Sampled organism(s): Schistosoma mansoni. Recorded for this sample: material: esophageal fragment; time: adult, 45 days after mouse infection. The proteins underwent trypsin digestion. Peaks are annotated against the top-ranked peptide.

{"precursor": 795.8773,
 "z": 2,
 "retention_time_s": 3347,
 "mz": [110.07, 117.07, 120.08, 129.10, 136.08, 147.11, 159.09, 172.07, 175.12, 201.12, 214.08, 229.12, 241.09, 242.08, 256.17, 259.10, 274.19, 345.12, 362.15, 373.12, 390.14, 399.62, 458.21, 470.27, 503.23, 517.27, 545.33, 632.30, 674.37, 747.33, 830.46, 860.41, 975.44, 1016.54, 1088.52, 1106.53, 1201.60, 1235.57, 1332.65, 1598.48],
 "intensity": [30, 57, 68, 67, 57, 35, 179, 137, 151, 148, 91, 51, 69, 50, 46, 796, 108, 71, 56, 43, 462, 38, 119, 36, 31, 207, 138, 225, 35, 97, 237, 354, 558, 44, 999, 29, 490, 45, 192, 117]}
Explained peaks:
175.12,y_1
274.19,y_2
517.27,y_4
632.30,y_5
747.33,y_6
860.41,y_7
975.44,y_8
1088.52,y_9
1201.60,y_10
1332.65,y_11
259.10,b_2
390.14,b_3
503.23,b_4
241.09,b_2-H2O
242.08,b_2-NH3
373.12,b_3-NH3
117.07,a_1
362.15,a_3
201.12,internal ID-CO
229.12,internal ID
Best candidate: (cam)-SNMIIDLDDNEVR, 60%
Precursor neutral mass: 1589.740 Da